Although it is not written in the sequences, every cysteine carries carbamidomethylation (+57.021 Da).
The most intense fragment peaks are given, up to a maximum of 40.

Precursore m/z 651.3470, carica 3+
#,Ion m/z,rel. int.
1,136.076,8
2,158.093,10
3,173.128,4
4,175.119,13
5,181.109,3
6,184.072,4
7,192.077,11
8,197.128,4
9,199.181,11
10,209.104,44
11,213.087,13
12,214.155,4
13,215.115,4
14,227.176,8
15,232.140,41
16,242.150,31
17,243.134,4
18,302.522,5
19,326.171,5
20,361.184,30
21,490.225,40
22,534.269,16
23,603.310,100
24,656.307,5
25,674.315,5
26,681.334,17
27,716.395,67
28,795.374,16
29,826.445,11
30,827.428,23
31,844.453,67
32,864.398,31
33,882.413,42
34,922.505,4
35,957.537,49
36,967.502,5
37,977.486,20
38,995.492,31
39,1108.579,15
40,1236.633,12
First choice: AHPDIFNSLLQILEEGR
Confidence in the match: 0.99
Theoretical neutral mass: 1951.0163 Da
Share of listed intensity explained: 95%
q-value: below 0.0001
Neutral mass: 1951.019 Da
Annotated peaks: 158.093 [y1-NH3] | 175.119 [y1] | 181.109 [a2] | 199.181 [internal LL-CO] | 209.104 [b2] | 213.087 [internal PD] | 214.155 [internal LQ-CO] | 215.115 [y2-NH3] | 227.176 [internal LL] | 232.140 [y2] | 242.150 [internal LQ] | 243.134 [internal LE] | 326.171 [internal PDI] | 361.184 [y3] | 490.225 [y4] | 534.269 [b5] | 603.310 [y5] | 674.315 [internal PDIFNS] | 681.334 [b6] | 716.395 [y6] | 795.374 [b7] | 826.445 [y7-H2O] | 827.428 [y7-NH3] | 844.453 [y7] | 864.398 [b8-H2O] | 882.413 [b8] | 957.537 [y8] | 967.502 [a9] | 977.486 [b9-H2O] | 995.492 [b9] | 1108.579 [b10] | 1236.633 [b11]

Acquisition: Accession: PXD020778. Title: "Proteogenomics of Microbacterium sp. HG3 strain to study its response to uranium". Taxon: Microbacterium sp. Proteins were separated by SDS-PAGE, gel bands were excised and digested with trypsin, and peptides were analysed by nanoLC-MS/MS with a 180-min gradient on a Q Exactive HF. Recorded for this sample: strain: HG3. Protease for the digest: trypsin. Mass spectrometer used: Q Exactive HF.